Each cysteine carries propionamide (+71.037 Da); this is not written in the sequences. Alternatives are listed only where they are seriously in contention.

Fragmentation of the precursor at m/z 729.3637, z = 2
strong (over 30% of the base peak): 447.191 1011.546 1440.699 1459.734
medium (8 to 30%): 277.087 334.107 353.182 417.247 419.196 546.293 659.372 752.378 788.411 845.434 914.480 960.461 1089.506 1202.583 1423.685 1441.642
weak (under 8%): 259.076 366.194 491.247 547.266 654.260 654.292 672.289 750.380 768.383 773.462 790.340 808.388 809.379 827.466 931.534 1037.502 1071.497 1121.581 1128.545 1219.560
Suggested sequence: M(+15.99)EGLPSGTPQSLPK (prob. 90%)
Mods: oxidation on M1
Chemical formula: C62H104N16O22S
Mass error: -7.1 ppm
Bond coverage: 5 of 13
Protein match: Protein piccolo (PCLO, Q9Y6V0)
Labelled peaks: 827.466 (y8); 914.480 (y9); 1011.546 (y10); 277.087 (b2); 334.107 (b3); 447.191 (b4); 259.076 (b2-H2O); 419.196 (a4)

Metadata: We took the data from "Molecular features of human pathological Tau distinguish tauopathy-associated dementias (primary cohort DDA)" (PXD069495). Organism(s): Homo sapiens. Digested with trypsin. The spectra were recorded on timsTOF Pro.